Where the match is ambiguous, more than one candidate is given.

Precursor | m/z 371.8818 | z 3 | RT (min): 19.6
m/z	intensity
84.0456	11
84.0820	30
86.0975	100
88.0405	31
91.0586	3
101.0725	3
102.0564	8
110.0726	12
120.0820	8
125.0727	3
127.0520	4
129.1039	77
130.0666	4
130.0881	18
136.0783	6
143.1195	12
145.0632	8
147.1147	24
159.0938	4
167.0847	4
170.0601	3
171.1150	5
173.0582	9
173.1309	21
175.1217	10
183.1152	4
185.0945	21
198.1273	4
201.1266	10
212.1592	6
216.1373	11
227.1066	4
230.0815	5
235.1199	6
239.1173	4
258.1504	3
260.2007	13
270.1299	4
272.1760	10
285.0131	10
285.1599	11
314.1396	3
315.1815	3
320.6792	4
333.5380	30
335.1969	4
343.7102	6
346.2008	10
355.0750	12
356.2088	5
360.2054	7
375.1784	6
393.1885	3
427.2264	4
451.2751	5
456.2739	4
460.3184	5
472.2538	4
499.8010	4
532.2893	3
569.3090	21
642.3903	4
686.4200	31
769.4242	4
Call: DPSKPESILK (prob. 99%)
Modified residues: none | Calculated monoisotopic mass: 1112.6077 Da | Share of listed intensity explained: 60% | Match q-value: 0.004 | From protein: LRP chaperone MESD (MESD, Q14696) | Residues: 97-106 | Stretches of unproven order: P5-E6, S7-I8
Annotated peaks:
84.0456	11	imm. E-H2O
84.0820	30	imm. K-NH3
86.0975	100	imm. L/I
88.0405	31	a1
91.0586	3	unknown
101.0725	3	unknown
102.0564	8	imm. E
110.0726	12	unknown
120.0820	8	unknown
125.0727	3	unknown
127.0520	4	unknown
129.1039	77	y1-H2O
130.0666	4	unknown
130.0881	18	y1-NH3
136.0783	6	unknown
143.1195	12	unknown
145.0632	8	unknown
147.1147	24	y1
159.0938	4	unknown
167.0847	4	unknown
170.0601	3	unknown
171.1150	5	unknown
173.0582	9	unknown
173.1309	21	unknown
175.1217	10	unknown
183.1152	4	unknown
185.0945	21	a2
198.1273	4	unknown
201.1266	10	unknown
212.1592	6	unknown
216.1373	11	unknown
227.1066	4	unknown
230.0815	5	unknown
235.1199	6	unknown
239.1173	4	unknown
258.1504	3	unknown
260.2007	13	y2
270.1299	4	unknown
272.1760	10	y7^3
285.0131	10	unknown
285.1599	11	unknown
314.1396	3	internal PES
315.1815	3	unknown
320.6792	4	unknown
333.5380	30	y9^3
335.1969	4	y6-NH3^2
343.7102	6	y6^2
346.2008	10	unknown
355.0750	12	unknown
356.2088	5	unknown
360.2054	7	unknown
375.1784	6	unknown
393.1885	3	unknown
427.2264	4	internal PESI
451.2751	5	y8^2
456.2739	4	unknown
460.3184	5	y4
472.2538	4	unknown
499.8010	4	y9^2
532.2893	3	unknown
569.3090	21	unknown
642.3903	4	unknown
686.4200	31	y6
769.4242	4	unknown

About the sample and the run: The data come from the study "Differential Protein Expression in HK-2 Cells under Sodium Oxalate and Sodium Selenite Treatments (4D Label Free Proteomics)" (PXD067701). The sample was obtained from Homo sapiens. Digestion protease: trypsin. Note that the data were acquired on Q Exactive with HCD fragmentation.